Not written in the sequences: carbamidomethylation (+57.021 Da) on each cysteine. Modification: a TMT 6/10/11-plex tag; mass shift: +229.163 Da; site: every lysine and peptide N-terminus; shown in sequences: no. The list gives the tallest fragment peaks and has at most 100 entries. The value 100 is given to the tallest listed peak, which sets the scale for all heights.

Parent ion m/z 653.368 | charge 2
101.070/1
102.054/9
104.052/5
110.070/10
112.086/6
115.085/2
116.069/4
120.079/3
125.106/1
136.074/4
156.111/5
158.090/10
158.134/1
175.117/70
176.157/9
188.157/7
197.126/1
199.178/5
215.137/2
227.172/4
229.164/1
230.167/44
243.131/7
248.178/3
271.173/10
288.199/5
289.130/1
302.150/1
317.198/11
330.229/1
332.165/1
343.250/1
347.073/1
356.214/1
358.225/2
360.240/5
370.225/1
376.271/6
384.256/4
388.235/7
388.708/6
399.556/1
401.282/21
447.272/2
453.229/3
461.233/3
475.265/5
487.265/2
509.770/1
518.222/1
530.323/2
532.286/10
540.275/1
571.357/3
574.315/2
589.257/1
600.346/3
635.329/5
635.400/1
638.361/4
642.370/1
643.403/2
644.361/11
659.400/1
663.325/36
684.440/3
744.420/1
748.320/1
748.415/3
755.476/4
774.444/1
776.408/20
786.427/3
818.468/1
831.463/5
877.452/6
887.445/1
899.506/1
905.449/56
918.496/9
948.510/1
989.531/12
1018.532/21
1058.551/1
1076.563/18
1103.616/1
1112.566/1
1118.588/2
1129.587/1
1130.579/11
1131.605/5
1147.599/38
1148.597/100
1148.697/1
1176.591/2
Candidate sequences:
  SASGMLELLR	99%
Elemental formula: C53[13C]4H101N14[15N]O17S; Monoisotopic mass: 1304.7325 Da; Share of listed intensity explained: 60%; Cleavages seen: 9 of 9; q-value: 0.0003; Species: Nematostella vectensis; Precursor neutral mass: 1304.721 Da; Order taken from the database: none
Assignments:
ion	m/z
y1	175.117
y2	288.199
y3	401.282
y4	530.323
y5	643.403
y6	774.444
y7	831.463
y8	918.496
y9	989.531
b1	317.198
b2	388.235
b3	475.265
b4	532.286
b5	663.325
b6	776.408
b7	905.449
b8	1018.532
b9	1131.605
y1-NH3	158.090
y2-NH3	271.173
y3-NH3	384.256
b2-H2O	370.225
b7-H2O	887.445
a2	360.240
a3	447.272
a5	635.329
a6	748.415
a7	877.452
a9	1103.616
precursor-H2O++	644.361
int(LL-CO)	199.178
int(LE-CO)	215.137
int(LL)	227.172
int(LE)	243.131
int(GML)	302.150
int(LEL)	356.214
imm. E	102.054
imm. M	104.052
imm. R-NH3	112.086
whole tag	230.167

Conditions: The specimen is from Nematostella vectensis. Conditions of this sample: material: decellularized mesoglea (extracellular matrix). Enzymatic digestion was performed using trypsin. The mass spectrometer was Q Exactive.